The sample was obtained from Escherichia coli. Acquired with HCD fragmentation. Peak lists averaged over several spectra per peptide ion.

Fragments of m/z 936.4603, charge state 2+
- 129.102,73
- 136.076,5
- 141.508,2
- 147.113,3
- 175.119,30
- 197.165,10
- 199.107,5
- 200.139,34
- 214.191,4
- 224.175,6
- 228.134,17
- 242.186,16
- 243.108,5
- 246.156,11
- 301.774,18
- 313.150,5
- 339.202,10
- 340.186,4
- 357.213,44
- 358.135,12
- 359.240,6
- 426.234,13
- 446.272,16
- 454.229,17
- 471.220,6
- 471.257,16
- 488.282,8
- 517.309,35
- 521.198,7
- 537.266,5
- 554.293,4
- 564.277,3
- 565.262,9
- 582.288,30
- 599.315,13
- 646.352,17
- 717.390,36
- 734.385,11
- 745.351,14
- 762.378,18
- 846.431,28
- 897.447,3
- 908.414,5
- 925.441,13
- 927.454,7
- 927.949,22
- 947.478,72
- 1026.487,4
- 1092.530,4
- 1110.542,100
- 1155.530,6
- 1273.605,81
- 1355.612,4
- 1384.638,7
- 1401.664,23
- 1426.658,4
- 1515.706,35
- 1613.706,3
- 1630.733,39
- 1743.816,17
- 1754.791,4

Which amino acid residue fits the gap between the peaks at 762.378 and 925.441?
The peaks are 163.063 apart, matching tyrosine (Y) with residue mass 163.063.

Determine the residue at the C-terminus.
Arginine (R)

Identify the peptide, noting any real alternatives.
KLDNQYYTEAEASLAR
Confidence: 0.99

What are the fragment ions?
immonium Y at 136.076; y1 at 175.119; a2 at 214.191; b2-H2O at 224.175; b2 at 242.186; NQ internal at 243.108; y2 at 246.156; b3-H2O at 339.202; b3-NH3 at 340.186; b3 at 357.213; DNQ internal at 358.135; y3 at 359.240; y4 at 446.272; b4-NH3 at 454.229; LDNQ internal at 471.220; b4 at 471.257; y5 at 517.309; DNQY internal at 521.198; b5-NH3 at 582.288; b5 at 599.315; y6 at 646.352; y7 at 717.390; a6 at 734.385; b6-NH3 at 745.351; b6 at 762.378; y8 at 846.431; a7 at 897.447; b7-NH3 at 908.414; b7 at 925.441; precursor-H2O++ at 927.454; precursor-NH3++ at 927.949; y9 at 947.478; b8 at 1026.487; y10-H2O at 1092.530; y10 at 1110.542; b9 at 1155.530; y11 at 1273.605; b11 at 1355.612; y12-NH3 at 1384.638; y12 at 1401.664; b12 at 1426.658; y13 at 1515.706; y14-NH3 at 1613.706; y14 at 1630.733; y15 at 1743.816

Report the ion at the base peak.
m/z 1110.542, ion y10, the last 10 residues (YTEAEASLAR), charge 1+.

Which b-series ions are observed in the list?
b2, b3, b4, b5, b6, b7, b8, b9, b11 and b12.

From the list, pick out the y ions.
y1, y2, y3, y4, y5, y6, y7, y8, y9, y10, y11, y12, y13, y14 and y15.